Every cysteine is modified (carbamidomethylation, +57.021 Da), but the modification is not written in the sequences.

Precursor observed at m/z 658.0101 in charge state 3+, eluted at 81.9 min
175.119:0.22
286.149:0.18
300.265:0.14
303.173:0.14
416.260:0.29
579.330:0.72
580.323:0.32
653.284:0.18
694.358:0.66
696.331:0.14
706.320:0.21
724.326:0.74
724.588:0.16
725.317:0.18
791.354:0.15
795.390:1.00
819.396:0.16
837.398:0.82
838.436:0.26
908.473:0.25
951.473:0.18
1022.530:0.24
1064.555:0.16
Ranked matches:
  IGDHTEALLNLTDYLQR 0.99
Chemical formula: C86H138N24O29
Calculated monoisotopic mass: 1971.0062 Da
Error: +1.2 ppm
Bonds covered: 11 of 16
From protein: Na/Pi cotransporter II-related protein (SP_0496, A0A0H2UNQ0)
Position in protein: 424-440
Annotation:
- 175.12: y1
- 286.15: y2-NH3
- 303.17: y2
- 416.26: y3
- 579.33: y4
- 653.28: b6
- 694.36: y5
- 696.33: a7
- 706.32: b7-H2O
- 724.33: b7
- 795.39: y6
- 819.40: b8-H2O
- 837.40: b8
- 908.47: y7
- 1022.53: y8
- 1064.56: b10

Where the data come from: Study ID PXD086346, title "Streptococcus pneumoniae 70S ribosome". Sample origin: Streptococcus pneumoniae TIGR4. Recorded for this sample: strain: TIGR4; material: purified 70S ribosome; genotype: wild type; extract: in-gel trypsin digest, three gel slices. Protease used: trypsin. These spectra were measured on Q Exactive HF.